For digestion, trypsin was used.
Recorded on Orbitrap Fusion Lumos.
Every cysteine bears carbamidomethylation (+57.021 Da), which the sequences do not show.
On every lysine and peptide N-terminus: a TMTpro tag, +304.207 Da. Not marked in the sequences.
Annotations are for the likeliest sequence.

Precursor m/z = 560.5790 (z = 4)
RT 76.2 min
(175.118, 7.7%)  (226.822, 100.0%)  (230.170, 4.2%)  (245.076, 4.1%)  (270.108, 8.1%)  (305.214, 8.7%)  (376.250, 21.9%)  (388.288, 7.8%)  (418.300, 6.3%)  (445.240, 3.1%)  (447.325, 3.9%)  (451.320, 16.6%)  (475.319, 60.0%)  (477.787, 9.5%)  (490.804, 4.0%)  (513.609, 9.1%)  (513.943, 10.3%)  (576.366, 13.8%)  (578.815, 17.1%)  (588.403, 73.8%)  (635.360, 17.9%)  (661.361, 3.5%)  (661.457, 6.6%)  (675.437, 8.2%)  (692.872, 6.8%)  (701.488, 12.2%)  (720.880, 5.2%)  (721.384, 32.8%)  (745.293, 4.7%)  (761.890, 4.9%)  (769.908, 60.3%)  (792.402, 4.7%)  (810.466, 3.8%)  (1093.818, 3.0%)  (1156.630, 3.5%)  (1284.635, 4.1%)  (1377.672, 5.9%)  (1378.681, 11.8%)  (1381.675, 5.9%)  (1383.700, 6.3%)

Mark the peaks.
y1 at 175.118, int. DE at 245.076, int. PGD at 270.108, tag ion at 305.214, b1 at 376.250, a2 at 447.325, b2 at 475.319, y5 2+ at 477.787, y11 3+ at 513.609, y11 3+ 13C at 513.943, y7 2+ at 578.815, b3 at 588.403, y8 2+ at 635.360, y9 2+ at 692.872, b4 at 701.488, y10 2+ at 721.384, y11 2+ at 769.908, y7 at 1156.630

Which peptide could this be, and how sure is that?
AVLLPGDLSDEKFAR
Est. probability: 0.99

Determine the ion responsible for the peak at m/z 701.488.
At m/z 701.488 the ion is b4, which denotes the first 4 residues (AVLL), charge 1+.

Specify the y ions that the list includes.
y1, y5, y7, y8, y9, y10 and y11.

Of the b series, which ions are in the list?
b1, b2, b3 and b4.

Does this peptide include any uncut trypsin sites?
Missed cleavages: 1; C-terminal to K12.